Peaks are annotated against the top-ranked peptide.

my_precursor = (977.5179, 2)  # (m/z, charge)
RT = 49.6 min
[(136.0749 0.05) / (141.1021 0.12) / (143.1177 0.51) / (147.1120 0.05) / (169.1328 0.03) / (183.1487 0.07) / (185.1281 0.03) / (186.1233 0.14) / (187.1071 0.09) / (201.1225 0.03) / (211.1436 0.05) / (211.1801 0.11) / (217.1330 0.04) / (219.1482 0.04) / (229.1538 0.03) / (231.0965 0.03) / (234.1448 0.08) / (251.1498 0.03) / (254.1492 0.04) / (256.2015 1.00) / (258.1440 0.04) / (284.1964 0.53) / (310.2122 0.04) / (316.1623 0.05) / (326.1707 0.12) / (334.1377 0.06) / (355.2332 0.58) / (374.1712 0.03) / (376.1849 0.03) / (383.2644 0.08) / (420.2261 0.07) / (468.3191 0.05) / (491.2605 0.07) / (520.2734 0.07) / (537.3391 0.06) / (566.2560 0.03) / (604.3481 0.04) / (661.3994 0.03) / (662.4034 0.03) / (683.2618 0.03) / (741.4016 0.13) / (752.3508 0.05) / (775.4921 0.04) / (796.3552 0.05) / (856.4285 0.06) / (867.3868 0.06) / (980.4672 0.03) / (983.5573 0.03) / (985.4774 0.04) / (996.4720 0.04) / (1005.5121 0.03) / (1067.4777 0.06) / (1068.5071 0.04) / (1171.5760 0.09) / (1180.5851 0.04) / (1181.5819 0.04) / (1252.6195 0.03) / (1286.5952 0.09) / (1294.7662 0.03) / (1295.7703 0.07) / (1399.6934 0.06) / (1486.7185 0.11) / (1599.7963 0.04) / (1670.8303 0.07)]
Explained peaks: 147.1120 y1 +K; 234.1448 y2 +S; 420.2261 y3 +W; 491.2605 y4 +A; 604.3481 y5 +L; 741.4016 y6 +H; 856.4285 y7 +D; 985.4774 y8 +E; 1171.5760 y10 +SV; 1286.5952 y11 +D; 1399.6934 y12 +I; 1486.7185 y13 +S; 1599.7963 y14 +L; 1670.8303 y15 +A; 284.1964 b2 +[+57.0215]-LI; 355.2332 b3 +A; 468.3191 b4 +L; 537.3391 b5-H2O; 143.1177 a1; 256.2015 a2; 185.1281 int IA; 187.1071 int SV; 201.1225 int LS; 251.1498 int HL
Candidate: [+57.0215]-LIALSIDSVEDHLAWSK 75%
Measured neutral mass: 1953.021 Da

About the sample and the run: Cleavage enzyme: trypsin. For these spectra the fragmentation method was HCD.